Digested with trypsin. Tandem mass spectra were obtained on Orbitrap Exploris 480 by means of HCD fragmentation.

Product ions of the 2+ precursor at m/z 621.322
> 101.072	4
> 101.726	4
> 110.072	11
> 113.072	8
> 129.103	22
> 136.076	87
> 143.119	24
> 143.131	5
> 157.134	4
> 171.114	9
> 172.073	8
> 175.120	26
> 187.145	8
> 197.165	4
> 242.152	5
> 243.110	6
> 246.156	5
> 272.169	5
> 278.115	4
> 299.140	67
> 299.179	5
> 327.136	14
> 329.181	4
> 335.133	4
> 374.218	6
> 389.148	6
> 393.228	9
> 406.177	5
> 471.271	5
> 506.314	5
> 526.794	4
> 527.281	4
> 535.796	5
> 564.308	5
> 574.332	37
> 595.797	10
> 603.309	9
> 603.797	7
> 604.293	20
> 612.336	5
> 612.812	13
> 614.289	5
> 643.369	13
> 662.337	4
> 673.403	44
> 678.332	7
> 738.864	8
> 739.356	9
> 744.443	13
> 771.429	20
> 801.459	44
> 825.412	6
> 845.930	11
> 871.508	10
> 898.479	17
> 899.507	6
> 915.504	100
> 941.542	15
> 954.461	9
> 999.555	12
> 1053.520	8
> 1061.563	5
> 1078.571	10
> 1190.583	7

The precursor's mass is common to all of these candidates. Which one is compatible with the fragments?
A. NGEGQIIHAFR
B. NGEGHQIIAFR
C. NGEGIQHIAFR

NGEGIQHIAFR (C). Counting the matched b and y ions gives 8 for A, 8 for B and 10 for C.

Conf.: 90%
What each peak is:
* 101.072 = imm Q
* 110.072 = imm H
* 172.073 = b2
* 175.120 = y1
* 393.228 = y3
* 471.271 = y8++
* 506.314 = y4
* 526.794 = y9-H2O++
* 527.281 = y9-NH3++
* 535.796 = y9++
* 564.308 = y10++
* 612.812 = precursor-NH3++
* 643.369 = y5
* 771.429 = y6
* 941.542 = y8